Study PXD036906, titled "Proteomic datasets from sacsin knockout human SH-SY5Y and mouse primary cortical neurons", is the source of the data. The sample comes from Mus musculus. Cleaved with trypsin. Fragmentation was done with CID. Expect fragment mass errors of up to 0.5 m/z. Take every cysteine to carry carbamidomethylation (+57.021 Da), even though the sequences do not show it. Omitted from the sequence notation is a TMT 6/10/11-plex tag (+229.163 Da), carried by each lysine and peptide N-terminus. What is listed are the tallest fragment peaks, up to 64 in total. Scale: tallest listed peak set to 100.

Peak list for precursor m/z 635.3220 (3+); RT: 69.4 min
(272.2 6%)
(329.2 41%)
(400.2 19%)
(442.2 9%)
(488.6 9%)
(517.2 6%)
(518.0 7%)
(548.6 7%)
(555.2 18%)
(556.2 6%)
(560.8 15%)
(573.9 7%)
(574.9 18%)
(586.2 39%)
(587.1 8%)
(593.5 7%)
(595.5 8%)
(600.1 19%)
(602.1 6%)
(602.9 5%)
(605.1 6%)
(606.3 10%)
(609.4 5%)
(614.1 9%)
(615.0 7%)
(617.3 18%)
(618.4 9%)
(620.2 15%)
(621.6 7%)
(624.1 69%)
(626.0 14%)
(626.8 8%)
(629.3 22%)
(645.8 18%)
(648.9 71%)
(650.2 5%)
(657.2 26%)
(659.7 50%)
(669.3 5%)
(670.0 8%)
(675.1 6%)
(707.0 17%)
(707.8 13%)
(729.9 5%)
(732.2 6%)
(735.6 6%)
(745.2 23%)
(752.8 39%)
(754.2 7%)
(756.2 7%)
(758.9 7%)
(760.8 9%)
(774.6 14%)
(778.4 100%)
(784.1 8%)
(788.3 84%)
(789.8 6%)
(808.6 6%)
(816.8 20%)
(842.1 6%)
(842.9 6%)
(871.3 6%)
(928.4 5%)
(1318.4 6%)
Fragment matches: 272.2 y2 +PR, 329.2 y3 +G, 400.2 y4 +A, 586.2 y5 +W, 657.2 y6 +A, 756.2 y7 +V, 871.3 y8 +D, 928.4 y9 +G, 758.9 y15^2+, 732.2 b6, 488.6 b8^2+ +PF, 517.2 b9^2+ +G, 574.9 b10^2+ +D, 624.1 b11^2+ +V, 659.7 b12^2+ +A, 752.8 b13^2+ +W, 788.3 b14^2+ +A, 816.8 b15^2+ +G, 606.3 y12-H2O^2+, 629.3 prec-H2O^3+, 587.1 y5 isotope
Peptide call: SATGEGPFGDVAWAGPR
Certainty: 99%
PTMs: only the fixed ones
Chemical formula: C82[13C]4H127N22[15N]O26
Calculated monoisotopic mass: 1902.9427 Da
Precursor error: +0.8 ppm
Bond coverage: 10 of 16
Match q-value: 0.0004
Precursor neutral mass: 1902.944 Da